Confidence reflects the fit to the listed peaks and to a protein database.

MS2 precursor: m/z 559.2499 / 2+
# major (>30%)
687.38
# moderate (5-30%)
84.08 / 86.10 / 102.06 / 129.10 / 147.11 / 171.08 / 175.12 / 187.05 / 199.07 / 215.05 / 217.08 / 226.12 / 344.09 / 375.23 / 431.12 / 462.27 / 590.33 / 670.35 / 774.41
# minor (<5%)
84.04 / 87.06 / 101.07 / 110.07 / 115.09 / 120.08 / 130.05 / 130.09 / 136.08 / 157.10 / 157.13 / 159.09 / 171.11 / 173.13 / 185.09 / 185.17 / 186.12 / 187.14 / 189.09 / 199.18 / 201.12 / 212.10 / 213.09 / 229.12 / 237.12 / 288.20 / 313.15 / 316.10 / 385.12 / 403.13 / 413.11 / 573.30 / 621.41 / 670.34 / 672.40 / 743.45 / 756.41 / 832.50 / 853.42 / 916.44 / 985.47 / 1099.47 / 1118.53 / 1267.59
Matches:
  C(pyrocam)AESPQSSLR, probability 0.75
Observed mass: 1116.485 Da
Fragment matches: y1 at 175.12; y2 at 288.20; y3 at 375.23; y4 at 462.27; y5 at 590.33; y6 at 687.38; y7 at 774.41; b2 at 215.05; b3 at 344.09; b4 at 431.12; y5-NH3 at 573.30; y6-NH3 at 670.35; y7-H2O at 756.41; b4-H2O at 413.11; a2 at 187.05; a3 at 316.10; a4 at 403.13; SP-CO internal at 157.10; SL-CO internal at 173.13; SP internal at 185.09; ES-CO internal at 189.09; ES-H2O internal at 199.07; SL internal at 201.12; ES internal at 217.08; PQ internal at 226.12; SPQ internal at 313.15; immonium E-H2O at 84.04; immonium L/I at 86.10; immonium Q at 101.07; immonium E at 102.06

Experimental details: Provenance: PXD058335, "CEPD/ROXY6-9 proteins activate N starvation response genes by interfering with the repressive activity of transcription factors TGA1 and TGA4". The biological source of the sample is Arabidopsis thaliana. Recorded for this sample: strain: Col-0; material: root; treatment: biotin 150 µM, 1 h; extract: streptavidin pull-down of biotinylated proteins. The proteins had been digested by trypsin. Spectra were acquired on Q Exactive HF. Charge deconvolution was applied to those fragments whose charge was readable.